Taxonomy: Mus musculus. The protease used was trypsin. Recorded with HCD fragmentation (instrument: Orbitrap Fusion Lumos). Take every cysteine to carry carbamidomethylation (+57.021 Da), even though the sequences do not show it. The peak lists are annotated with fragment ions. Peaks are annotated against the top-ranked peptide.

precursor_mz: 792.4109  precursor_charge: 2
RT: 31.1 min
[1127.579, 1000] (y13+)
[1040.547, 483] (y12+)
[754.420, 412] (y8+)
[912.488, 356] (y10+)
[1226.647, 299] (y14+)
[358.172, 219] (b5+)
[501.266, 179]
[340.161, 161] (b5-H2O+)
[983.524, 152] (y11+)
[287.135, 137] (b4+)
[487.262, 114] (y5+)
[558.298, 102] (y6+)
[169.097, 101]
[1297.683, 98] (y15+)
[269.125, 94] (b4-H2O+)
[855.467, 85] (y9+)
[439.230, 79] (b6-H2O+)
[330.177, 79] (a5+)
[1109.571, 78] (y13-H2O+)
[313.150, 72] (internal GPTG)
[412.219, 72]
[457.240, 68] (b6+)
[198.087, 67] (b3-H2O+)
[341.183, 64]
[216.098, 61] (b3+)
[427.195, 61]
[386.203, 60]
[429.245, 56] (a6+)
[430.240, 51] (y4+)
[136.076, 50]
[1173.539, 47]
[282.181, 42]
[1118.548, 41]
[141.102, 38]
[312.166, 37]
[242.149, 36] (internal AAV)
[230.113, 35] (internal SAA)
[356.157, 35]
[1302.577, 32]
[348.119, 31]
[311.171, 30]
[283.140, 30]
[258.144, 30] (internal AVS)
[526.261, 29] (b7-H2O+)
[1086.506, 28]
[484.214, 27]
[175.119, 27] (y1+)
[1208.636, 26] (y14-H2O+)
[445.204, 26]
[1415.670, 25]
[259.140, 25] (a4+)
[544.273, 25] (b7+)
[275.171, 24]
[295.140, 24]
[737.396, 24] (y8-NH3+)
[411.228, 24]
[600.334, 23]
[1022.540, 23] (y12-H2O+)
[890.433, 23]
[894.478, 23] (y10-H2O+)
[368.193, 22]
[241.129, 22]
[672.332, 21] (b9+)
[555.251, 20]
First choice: AGSAAVSGAGTPVAGPTGR
Est. probability: 0.99
Modifications: none
Theoretical neutral mass: 1582.8063 Da
Precursor mass error: +0.6 ppm
Bond coverage: 13 of 18
From protein: SNARE-associated protein Snapin (Snapin, Q9Z266)
Protein's organism: Mus musculus
Peptide ends: one end was not made by the enzyme